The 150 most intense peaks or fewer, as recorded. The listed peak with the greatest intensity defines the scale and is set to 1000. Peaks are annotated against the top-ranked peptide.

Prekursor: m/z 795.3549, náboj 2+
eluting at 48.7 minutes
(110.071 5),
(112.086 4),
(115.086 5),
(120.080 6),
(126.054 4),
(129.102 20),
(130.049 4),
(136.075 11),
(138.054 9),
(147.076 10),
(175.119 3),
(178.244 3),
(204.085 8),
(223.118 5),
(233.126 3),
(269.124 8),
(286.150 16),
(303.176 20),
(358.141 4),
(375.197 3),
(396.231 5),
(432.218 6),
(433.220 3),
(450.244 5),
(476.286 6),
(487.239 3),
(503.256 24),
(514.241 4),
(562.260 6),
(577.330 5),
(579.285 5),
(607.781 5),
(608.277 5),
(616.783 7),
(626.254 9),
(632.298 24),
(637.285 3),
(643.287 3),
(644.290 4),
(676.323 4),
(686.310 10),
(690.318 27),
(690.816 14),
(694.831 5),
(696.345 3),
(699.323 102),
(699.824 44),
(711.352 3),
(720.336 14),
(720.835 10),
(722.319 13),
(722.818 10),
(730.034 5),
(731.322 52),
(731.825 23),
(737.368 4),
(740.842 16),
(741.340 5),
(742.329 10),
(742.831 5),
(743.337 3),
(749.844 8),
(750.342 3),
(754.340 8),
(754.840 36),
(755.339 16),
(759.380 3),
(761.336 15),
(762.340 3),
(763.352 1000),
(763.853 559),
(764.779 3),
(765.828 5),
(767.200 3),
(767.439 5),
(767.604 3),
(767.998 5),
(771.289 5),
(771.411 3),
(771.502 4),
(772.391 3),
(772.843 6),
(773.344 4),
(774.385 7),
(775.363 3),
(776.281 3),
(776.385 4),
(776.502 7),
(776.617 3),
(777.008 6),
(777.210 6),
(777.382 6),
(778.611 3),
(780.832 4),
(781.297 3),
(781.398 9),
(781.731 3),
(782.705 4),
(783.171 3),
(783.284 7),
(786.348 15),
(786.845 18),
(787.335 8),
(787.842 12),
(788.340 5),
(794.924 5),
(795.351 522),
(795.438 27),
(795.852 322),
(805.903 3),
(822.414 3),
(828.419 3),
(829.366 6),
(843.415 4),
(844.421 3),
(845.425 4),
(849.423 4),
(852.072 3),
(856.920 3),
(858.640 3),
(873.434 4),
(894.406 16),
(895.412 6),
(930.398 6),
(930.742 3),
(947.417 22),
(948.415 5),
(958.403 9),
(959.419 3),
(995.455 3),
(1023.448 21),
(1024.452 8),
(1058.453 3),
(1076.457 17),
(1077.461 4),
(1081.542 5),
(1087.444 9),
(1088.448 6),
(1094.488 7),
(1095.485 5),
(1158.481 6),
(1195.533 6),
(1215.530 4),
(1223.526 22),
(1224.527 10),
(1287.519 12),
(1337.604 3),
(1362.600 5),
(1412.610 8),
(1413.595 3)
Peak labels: y1+ 147.076, y2+ 303.176, y3+ 432.218, y4+ 503.256, y5+ 632.298, y6+ 761.336, y7+ 947.417, y8+ 1076.457, y9++ 616.783, b3+ 358.141, b4+ 514.241, b5+ 643.287, b6+ 829.366, b7+ 958.403, b8+ 1087.444, b9+ 1158.481, b10+ 1287.519, b11++ 722.319, y1-NH3+ 130.049, y2-NH3+ 286.150, y7-NH3+ 930.398, y8-H2O+ 1058.453, y9-NH3+ 1215.530, y9-H2O++ 607.781, y9-NH3++ 608.277, y11-NH3++ 731.322, b4-CH4SO+ 450.244, b5-CH4SO+ 579.285, b5-NH3+ 626.254, b7-CH4SO+ 894.406, b8-CH4SO+ 1023.448, b9-CH4SO+ 1094.488, b10-CH4SO+ 1223.526, precursor-CH4SO++ 763.352, precursor-H2O++ 786.348, precursor-NH3++ 786.845, precursor++ 795.351, imm R-NH3 112.086, y3+ 13C 433.220, b11++ 13C 722.818, y11-NH3++ 13C 731.825, y6+ 13C 762.340, precursor-CH4SO++ 13C 763.853, precursor++ 13C 795.852, b7-CH4SO+ 13C 895.412, y7+ 13C 948.415, b8-CH4SO+ 13C 1024.452, y8+ 13C 1077.461, b8+ 13C 1088.448, b9-CH4SO+ 13C 1095.485, b10-CH4SO+ 13C 1224.527
Candidate sequences:
  [Gln->pyro-Glu]-QVM[Oxidation]REWEEAERQ [99%]
PTMs: cyclisation to pyroglutamate on the N-terminus and oxidation on M3
Molecular formula: C66H100N20O24S
Theoretical neutral mass: 1588.6940 Da
Explained intensity: 80%
Bond coverage: 9 of 11
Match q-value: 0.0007

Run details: Species of origin: Homo sapiens. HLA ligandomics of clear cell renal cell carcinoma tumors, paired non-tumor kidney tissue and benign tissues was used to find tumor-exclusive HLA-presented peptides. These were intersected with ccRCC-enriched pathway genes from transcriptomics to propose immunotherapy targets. Experimental condition: material: tumor tissue; clinical group: clear cell renal cell carcinoma; extract: HLA class II peptides (Tü39 and L243 immunoprecipitation). The peptides under study were measured in the absence of a protease digestion step. Fragment spectra were generated by HCD and measured on LTQ Orbitrap.